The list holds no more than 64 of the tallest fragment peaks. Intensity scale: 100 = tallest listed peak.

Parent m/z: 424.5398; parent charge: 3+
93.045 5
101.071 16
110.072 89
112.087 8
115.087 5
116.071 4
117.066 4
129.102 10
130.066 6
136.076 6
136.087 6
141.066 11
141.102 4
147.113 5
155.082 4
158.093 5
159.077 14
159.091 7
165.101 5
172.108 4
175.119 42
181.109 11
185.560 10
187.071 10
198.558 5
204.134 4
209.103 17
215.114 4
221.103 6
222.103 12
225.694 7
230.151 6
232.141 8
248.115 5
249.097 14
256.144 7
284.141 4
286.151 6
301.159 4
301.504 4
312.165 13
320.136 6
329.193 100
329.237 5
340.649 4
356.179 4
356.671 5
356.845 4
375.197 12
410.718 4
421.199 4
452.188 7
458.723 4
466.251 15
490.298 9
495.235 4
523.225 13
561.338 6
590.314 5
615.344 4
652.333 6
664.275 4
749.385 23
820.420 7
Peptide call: ADQHAPWHPGR (confidence 99%)
Elemental formula: C56H78N20O15
Monoisotopic mass: 1270.5956 Da
Error: +1.6 ppm
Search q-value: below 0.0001
Taxon: Streptomyces peucetius
Labelled peaks: {"101.071": "immonium Q", "110.072": "immonium H", "112.087": "immonium R-NH3", "155.082": "int PG", "158.093": "y1-NH3", "159.077": "a2", "159.091": "immonium W", "165.101": "y3²⁺", "175.119": "y1", "181.109": "int HA-CO", "187.071": "b2", "209.103": "int HA", "215.114": "y2-NH3", "232.141": "y2", "256.144": "int PW-CO", "284.141": "int PW", "312.165": "y3-NH3", "329.193": "y3", "375.197": "y6²⁺", "410.718": "y7²⁺", "421.199": "int PWH", "452.188": "b4", "466.251": "y4", "495.235": "a5", "523.225": "b5", "652.333": "y5", "749.385": "y6", "820.420": "y7"}

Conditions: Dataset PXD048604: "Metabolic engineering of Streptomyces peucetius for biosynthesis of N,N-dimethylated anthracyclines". Sampled organism(s): Streptomyces peucetius subsp. caesius. enzyme=trypsin. Fragment spectra were generated by HCD and measured on Q Exactive HF.